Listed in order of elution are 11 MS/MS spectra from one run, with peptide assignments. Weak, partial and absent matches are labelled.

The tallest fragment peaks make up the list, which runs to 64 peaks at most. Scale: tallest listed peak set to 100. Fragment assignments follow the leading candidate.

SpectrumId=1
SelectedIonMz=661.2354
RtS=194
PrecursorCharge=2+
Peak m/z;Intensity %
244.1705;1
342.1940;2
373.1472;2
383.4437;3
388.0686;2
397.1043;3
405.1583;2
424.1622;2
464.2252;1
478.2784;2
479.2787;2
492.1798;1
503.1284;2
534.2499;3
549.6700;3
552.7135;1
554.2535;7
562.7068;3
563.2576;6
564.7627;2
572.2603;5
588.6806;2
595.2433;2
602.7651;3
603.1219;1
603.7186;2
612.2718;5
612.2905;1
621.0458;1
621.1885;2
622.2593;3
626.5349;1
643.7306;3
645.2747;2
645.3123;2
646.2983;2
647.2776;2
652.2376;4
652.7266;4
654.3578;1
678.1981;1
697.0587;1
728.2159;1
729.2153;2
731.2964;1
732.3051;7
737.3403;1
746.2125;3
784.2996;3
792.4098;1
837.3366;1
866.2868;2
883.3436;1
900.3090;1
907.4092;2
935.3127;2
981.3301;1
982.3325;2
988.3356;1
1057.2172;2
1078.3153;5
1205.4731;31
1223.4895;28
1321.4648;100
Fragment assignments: [(405.1583, "b4-H3PO4"), (478.2784, "y4"), (492.1798, "b5-H3PO4"), (503.1284, "b4"), (645.2747, "y5"), (652.2376, "precursor-H2O(2+)"), (652.7266, "precursor-NH3(2+)"), (732.3051, "y6"), (746.2125, "b7-H3PO4"), (1078.3153, "b9"), (1321.4648, "precursor")]
Best match: [Gln->pyro-Glu]-QS[Phospho]HSSSS[Phospho]PHPK
Estimated probability: 55%
Other candidates: [Gln->pyro-Glu]-QSHS[Phospho]SSS[Phospho]PHPK (prob. 30%); another sequence or form (prob. 15%)

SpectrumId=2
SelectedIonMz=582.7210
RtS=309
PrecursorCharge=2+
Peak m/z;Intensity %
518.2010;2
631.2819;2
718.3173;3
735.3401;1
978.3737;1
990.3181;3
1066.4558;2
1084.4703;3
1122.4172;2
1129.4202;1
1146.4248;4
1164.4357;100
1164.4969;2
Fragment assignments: [(518.2010, "y8(2+)"), (631.2819, "y5-NH3"), (718.3173, "y6-NH3"), (735.3401, "y6"), (978.3737, "y7"), (990.3181, "b8"), (1164.4357, "precursor")]
Best match: [Acetyl]-SGY[Phospho]SSDRDR
Estimated probability: 90%
Cleavages seen: 4 of 8

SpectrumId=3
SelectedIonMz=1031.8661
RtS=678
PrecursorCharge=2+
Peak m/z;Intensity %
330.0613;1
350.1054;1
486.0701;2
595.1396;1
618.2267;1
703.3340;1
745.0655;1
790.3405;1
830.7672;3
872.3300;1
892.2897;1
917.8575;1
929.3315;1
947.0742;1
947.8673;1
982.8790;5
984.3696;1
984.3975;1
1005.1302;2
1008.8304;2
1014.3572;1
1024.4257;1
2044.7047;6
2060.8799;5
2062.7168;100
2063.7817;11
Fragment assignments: [(790.3405, "b7"), (830.7672, "y14(2+)"), (982.8790, "precursor-H3PO4(2+)"), (1014.3572, "b9"), (2062.7168, "precursor")]
Best match: VTSDYHSGS[Phospho]SSSDEETS[Phospho]K
Estimated probability: 10%
Other candidates: VTSDYHSGS[Phospho]SSS[Phospho]DEETSK (prob. 5%); VTSDYHSGS[Phospho]SS[Phospho]SDEETSK (prob. 5%); VTSDYHSGS[Phospho]S[Phospho]SSDEETSK (prob. 5%); another sequence or form (prob. 75%)

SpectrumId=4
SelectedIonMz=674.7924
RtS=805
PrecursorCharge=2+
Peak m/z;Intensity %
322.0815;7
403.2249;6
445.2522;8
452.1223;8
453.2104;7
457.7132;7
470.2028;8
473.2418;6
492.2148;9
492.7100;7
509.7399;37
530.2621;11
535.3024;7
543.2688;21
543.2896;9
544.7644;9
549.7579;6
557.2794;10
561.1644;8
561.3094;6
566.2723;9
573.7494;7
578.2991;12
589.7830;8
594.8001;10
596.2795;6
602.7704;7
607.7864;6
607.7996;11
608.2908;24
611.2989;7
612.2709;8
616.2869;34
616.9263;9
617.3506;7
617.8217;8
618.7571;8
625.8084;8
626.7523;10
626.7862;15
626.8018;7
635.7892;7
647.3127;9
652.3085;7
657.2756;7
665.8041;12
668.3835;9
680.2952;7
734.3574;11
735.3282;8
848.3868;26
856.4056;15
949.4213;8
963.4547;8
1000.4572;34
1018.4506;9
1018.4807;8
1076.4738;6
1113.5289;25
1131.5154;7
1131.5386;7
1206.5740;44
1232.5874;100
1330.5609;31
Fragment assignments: [(403.2249, "y4-H3PO4"), (445.2522, "a5"), (473.2418, "b5"), (509.7399, "b11-H3PO4(2+)"), (566.2723, "b12-H3PO4(2+)"), (625.8084, "precursor-H3PO4(2+)"), (647.3127, "b7"), (734.3574, "b8"), (848.3868, "b9"), (949.4213, "b10"), (1018.4506, "b11-H3PO4"), (1131.5386, "b12-H3PO4")]
Best match: RGSATSSSNTS[Phospho]LT
Estimated probability: 85%
Other candidates: RGSATSSSNT[Phospho]SLT (prob. 10%)
Cleavages seen: 5 of 12

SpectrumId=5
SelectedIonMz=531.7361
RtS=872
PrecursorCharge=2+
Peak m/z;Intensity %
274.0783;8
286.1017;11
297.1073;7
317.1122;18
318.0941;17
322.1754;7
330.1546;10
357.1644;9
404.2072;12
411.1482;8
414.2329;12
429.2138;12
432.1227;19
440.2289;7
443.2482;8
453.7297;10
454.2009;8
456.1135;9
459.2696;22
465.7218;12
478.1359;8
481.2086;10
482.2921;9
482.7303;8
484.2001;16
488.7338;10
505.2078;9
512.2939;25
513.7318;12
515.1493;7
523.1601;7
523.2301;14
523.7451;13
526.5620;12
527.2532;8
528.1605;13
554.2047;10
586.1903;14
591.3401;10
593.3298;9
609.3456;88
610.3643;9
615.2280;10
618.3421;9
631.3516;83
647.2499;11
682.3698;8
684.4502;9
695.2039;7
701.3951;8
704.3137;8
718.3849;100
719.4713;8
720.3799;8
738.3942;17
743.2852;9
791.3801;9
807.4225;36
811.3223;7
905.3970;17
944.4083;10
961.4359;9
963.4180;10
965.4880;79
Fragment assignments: [(432.1227, "b3"), (459.2696, "y4"), (481.2086, "y8(2+)"), (515.1493, "b4-H2O"), (523.2301, "precursor-NH3(2+)"), (586.1903, "b5-H2O"), (631.3516, "y6"), (718.3849, "y7")]
Best match: TY[Phospho]STAGNLR
Estimated probability: 80%
Other candidates: T[Phospho]YSTAGNLR (prob. 20%)

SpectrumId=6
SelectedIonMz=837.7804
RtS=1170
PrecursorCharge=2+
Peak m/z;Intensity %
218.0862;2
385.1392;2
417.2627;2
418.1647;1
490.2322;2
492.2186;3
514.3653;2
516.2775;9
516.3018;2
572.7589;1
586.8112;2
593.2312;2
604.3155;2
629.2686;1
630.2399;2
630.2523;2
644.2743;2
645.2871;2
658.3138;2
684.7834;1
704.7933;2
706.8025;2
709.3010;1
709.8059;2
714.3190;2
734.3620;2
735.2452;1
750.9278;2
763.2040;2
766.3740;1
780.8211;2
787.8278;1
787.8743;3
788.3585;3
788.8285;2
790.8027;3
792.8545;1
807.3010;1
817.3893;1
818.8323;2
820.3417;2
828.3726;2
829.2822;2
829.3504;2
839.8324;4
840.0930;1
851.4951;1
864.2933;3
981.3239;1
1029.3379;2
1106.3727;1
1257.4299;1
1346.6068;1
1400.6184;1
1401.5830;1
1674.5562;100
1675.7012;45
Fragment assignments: [(492.2186, "b4"), (735.2452, "b5"), (829.2822, "precursor-NH3(2+)"), (864.2933, "b6"), (1257.4299, "b9"), (1674.5562, "precursor")]
Best match: GYDRY[Phospho]EDYDY[Phospho]R
Estimated probability: 35%
Other candidates: GY[Phospho]DRYEDYDY[Phospho]R (prob. 30%); GY[Phospho]DRYEDY[Phospho]DYR (prob. 10%); GYDRY[Phospho]EDY[Phospho]DYR (prob. 10%)

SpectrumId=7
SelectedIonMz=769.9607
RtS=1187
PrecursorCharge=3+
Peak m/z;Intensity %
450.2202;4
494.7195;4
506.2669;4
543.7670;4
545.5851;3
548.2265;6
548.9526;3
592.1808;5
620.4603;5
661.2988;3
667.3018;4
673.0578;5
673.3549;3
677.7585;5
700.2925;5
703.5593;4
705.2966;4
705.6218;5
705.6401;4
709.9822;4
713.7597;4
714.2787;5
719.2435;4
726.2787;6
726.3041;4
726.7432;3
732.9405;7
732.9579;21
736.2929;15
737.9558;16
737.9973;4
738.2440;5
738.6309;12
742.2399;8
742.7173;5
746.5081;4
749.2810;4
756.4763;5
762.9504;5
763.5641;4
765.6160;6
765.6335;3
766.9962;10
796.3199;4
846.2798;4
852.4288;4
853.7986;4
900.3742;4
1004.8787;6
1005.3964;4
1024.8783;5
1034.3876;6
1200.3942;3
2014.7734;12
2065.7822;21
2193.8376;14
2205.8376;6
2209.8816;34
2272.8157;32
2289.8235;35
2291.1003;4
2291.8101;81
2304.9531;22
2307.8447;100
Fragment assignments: [(796.3199, "y6"), (1004.8787, "y16(2+)"), (1024.8783, "y17-NH3(2+)"), (1034.3876, "b8"), (2065.7822, "y17"), (2193.8376, "y18")]
Best match: NQGGY[Phospho]DRYSGGNYRDNYDN
Estimated probability: 55%
Other candidates: NQGGYDRY[Phospho]SGGNYRDNYDN (prob. 25%); NQGGYDRYS[Phospho]GGNYRDNYDN (prob. 5%); another sequence or form (prob. 15%)

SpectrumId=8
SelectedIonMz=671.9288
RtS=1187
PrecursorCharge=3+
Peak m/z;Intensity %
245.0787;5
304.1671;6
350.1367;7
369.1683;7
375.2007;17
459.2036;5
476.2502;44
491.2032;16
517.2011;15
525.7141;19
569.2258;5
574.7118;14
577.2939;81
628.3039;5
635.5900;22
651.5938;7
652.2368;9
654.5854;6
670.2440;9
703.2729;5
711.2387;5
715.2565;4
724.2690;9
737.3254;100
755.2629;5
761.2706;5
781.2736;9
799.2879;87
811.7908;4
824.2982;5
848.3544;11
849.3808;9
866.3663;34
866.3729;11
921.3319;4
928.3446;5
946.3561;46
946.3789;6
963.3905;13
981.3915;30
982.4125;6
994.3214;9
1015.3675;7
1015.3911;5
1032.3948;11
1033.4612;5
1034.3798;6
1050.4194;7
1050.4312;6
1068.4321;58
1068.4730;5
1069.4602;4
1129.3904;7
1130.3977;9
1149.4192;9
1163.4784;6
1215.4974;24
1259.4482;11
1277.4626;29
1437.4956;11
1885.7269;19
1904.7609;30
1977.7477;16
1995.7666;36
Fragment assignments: [(245.0787, "internal DE"), (304.1671, "y2"), (350.1367, "internal FSD"), (369.1683, "y6(2+)"), (375.2007, "y3"), (476.2502, "y4"), (491.2032, "y8(2+)"), (517.2011, "b9(2+)"), (574.7118, "b10(2+)"), (577.2939, "y5"), (652.2368, "b6-H2O"), (670.2440, "b6"), (737.3254, "y6"), (761.2706, "b13-NH3(2+)"), (781.2736, "b7-H2O"), (799.2879, "b7"), (811.7908, "b14-NH3(2+)"), (848.3544, "y7-H2O"), (866.3663, "y7"), (928.3446, "b8-H2O"), (946.3561, "b8"), (963.3905, "y8-H2O"), (981.3915, "y8"), (1015.3675, "b9-H2O"), (1050.4194, "y9-H2O"), (1050.4312, "b10-H3PO4"), (1068.4321, "y9"), (1130.3977, "b10-H2O"), (1215.4974, "y10"), (1259.4482, "b11-H2O"), (1277.4626, "b11"), (1437.4956, "b12")]
Best match: KS[Phospho]SADTEFSDEC[Carbamidomethyl]TTAER
Estimated probability: 50%
Other candidates: KSS[Phospho]ADTEFSDEC[Carbamidomethyl]TTAER (prob. 45%)

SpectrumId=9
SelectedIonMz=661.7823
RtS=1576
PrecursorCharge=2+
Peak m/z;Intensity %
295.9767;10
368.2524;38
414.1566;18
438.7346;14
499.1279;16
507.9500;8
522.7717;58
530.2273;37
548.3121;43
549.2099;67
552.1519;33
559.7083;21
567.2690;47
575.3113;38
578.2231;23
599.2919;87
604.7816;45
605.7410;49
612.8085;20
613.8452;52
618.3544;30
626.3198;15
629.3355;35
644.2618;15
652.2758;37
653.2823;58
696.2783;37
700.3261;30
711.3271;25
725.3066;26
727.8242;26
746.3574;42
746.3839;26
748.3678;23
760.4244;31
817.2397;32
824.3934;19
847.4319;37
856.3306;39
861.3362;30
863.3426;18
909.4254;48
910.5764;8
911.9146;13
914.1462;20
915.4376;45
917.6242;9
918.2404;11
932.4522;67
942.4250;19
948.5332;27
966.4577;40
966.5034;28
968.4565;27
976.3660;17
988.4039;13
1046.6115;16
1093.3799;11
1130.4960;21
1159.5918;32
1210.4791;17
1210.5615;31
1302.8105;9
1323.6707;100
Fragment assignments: [(599.2919, "y5"), (746.3574, "y6"), (861.3362, "b6"), (909.4254, "y7"), (976.3660, "b7")]
Best match: LY[Phospho]GYFHDATR
Estimated probability: 90%
Cleavages seen: 5 of 9

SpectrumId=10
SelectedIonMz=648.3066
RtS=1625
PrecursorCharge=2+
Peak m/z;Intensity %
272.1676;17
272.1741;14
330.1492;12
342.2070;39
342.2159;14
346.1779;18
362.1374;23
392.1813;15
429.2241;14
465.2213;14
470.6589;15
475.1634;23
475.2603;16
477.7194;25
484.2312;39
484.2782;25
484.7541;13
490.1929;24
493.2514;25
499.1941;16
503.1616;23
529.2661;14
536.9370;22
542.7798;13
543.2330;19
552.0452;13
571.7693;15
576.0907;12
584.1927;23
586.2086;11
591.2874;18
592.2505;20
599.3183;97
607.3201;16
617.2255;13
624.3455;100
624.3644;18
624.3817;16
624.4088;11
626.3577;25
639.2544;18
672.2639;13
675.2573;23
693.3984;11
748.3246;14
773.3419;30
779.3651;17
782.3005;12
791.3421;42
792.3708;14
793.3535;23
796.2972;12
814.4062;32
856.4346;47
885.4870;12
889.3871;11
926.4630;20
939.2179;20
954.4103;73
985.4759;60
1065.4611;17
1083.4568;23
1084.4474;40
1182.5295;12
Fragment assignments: [(272.1741, "y2"), (342.2070, "b3"), (392.1813, "internal VEY"), (542.7798, "y10-H3PO4(2+)"), (599.3183, "precursor-H3PO4(2+)"), (607.3201, "y6-NH3"), (624.3455, "y6"), (672.2639, "b5"), (773.3419, "y7-H2O"), (791.3421, "y7"), (856.4346, "y8-H3PO4"), (926.4630, "b9-H3PO4"), (954.4103, "y8"), (985.4759, "y9-H3PO4"), (1065.4611, "y9-H2O"), (1083.4568, "y9"), (1182.5295, "y10")]
Best match: IVEYS[Phospho]PPSAPR
Estimated probability: 99%
Cleavages seen: 6 of 10

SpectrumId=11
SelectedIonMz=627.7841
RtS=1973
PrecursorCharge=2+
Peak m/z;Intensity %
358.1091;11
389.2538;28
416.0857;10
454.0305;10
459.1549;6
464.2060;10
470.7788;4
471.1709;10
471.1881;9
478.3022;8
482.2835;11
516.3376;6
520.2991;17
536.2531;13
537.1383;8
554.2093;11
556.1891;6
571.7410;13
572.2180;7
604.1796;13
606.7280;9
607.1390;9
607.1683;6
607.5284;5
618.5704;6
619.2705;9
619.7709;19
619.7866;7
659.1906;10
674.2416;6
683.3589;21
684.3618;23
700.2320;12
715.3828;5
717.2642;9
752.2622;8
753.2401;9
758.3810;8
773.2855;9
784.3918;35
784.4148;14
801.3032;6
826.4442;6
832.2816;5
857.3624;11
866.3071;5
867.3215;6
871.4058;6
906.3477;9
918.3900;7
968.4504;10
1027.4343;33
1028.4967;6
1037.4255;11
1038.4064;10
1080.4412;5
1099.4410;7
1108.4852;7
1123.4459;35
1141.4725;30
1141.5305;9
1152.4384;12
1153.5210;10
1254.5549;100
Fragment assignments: [(389.2538, "y3"), (471.1709, "b3"), (520.2991, "y4"), (554.2093, "b4-H2O"), (572.2180, "b4"), (619.2705, "precursor-NH3(2+)"), (683.3589, "y5"), (717.2642, "b5-H2O"), (784.3918, "y6"), (866.3071, "b6"), (1027.4343, "y7"), (1080.4412, "b8"), (1123.4459, "y8-H2O"), (1141.4725, "y8")]
Best match: INY[Phospho]TYMLTR
Estimated probability: 99%
Cleavages seen: 7 of 8

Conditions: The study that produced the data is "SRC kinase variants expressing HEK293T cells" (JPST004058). The sample under study is from Homo sapiens. Recorded for this sample: strain: HEK293T; material: cell lysate; extract: TiO2 phosphopeptide enrichment. The protease used was trypsin.